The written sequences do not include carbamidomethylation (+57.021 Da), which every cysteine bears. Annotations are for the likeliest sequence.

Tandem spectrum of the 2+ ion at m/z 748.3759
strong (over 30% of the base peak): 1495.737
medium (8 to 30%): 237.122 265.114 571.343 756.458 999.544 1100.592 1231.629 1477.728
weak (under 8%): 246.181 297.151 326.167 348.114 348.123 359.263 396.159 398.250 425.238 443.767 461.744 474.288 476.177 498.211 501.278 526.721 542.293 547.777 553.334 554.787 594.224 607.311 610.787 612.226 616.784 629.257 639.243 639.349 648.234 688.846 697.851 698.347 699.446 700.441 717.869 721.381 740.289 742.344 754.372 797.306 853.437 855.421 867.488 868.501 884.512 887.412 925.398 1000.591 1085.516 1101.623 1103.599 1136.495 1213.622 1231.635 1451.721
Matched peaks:
1495.737 precursor
1100.592 y10
756.458 y7
571.343 y5
999.544 y9
237.122 a2
265.114 b2
1213.622 y11-H2O
326.167 int(PDL)
884.512 y8
1231.635 y11
359.263 y3
698.347 y12++ isotope
697.851 y12++
607.311 y11-H2O++
797.306 b7
476.177 int(MTDQ)
542.293 y10-NH3++
867.488 y8-NH3
699.446 y6
612.226 b5
616.784 b11-H2O++
925.398 b8
425.238 int(PDLV)
246.181 y2
688.846 y12-H2O++
740.289 b6
396.159 b3
348.123 int(MTD)
553.334 y5-H2O
474.288 y4
594.224 b5-H2O
Possible peptides:
  TYMTDQGKPDLVK - secure
Molecular formula: C65H106N16O22S; Theoretical neutral mass: 1494.7388 Da; Matched intensity: 75%; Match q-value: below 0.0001; Precursor neutral mass: 1494.737 Da; Stretches of unproven order: V12-K13

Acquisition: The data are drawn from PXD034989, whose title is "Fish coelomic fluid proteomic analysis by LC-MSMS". Protease for the digest: trypsin. MS instrument: timsTOF Pro.